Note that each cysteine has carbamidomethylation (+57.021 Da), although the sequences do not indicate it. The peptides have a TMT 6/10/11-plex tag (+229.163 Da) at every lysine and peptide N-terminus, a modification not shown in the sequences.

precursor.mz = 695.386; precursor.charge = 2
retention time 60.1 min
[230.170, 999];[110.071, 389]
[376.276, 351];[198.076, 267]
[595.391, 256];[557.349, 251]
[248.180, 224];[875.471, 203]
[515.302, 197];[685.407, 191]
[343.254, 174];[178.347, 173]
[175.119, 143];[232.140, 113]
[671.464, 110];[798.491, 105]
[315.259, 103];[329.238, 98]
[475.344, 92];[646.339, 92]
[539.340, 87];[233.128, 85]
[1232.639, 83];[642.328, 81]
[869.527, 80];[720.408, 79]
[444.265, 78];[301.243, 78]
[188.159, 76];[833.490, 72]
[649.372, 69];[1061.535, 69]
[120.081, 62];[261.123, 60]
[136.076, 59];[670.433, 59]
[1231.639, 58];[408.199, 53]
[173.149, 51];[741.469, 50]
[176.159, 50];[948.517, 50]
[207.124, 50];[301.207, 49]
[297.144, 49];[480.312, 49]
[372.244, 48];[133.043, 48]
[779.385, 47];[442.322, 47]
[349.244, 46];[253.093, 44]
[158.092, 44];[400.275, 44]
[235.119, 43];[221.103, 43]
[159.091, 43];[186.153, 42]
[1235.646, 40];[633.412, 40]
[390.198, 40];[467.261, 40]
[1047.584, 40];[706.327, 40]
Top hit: VADIGLAAW[Dioxidation]GR
Reliability: highly likely
Modifications: dioxidation on W9
Formula: C59[13C]4H101N16[15N]O18
Calculated monoisotopic mass: 1388.7615 Da
Bonds covered: 8 of 10
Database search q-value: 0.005
Observed mass: 1388.757 Da
Peak assignments:
y1-NH3 158.09
immonium W 159.09
y1 175.12
whole tag 230.17
y2 232.14
a1 301.24
b1 329.24
b2 400.28
b3 515.30
b5 685.41
b6 798.49
b7 869.53
y8 875.47
y10 1061.54

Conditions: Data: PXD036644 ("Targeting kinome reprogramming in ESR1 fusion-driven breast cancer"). The study covers Homo sapiens and Mus musculus. Enzyme used for proteolysis: trypsin. Data were collected with HCD fragmentation on LTQ Orbitrap.